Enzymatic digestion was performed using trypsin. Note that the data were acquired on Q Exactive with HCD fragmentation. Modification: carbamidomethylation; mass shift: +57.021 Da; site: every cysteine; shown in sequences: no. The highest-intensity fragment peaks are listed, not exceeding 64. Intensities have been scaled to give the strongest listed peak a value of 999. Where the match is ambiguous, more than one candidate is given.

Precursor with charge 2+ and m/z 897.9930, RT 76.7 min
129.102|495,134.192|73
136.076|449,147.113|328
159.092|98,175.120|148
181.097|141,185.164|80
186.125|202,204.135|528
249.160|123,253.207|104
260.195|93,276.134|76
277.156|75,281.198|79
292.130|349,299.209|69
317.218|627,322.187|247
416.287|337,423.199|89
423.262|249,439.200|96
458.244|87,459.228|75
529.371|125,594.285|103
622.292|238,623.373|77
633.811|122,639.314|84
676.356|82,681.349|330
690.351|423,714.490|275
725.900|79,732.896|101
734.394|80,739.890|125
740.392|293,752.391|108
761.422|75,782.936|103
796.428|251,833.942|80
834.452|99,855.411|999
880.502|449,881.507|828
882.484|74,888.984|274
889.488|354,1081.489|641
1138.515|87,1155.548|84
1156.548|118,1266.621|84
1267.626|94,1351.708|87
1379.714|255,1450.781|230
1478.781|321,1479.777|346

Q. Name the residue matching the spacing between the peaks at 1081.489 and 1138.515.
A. Subtraction gives 57.026, which matches the residue mass of glycine (G) (57.021).

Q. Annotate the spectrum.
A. 147.11 (y1+); 204.14 (y2+); 317.22 (y3+); 416.29 (y4+); 529.37 (y5+); 714.49 (y7+); 292.13 (b2+); 439.20 (b3+); 1081.49 (b8+); 1138.52 (b9+); 1266.62 (b10+); 633.81 (b10++); 1379.71 (b11+); 690.35 (b11++); 1478.78 (b12+); 739.89 (b12++); 796.43 (b13++); 129.10 (y1-H2O+); 186.13 (y2-H2O+); 299.21 (y3-H2O+); 681.35 (b11-H2O++); 1351.71 (a11+); 1450.78 (a12+); 888.98 (prec-H2O++); 889.49 (prec-NH3++); 276.13 (int QF); 136.08 (imm Y); 1267.63 (b10+ 13C); 1479.78 (b12+ 13C)

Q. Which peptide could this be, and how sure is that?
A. YQFLREEDGKLVLGK (prob. 99%)

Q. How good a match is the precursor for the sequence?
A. The calculated m/z equals 897.9911; accordingly, the error equals +2.2 ppm.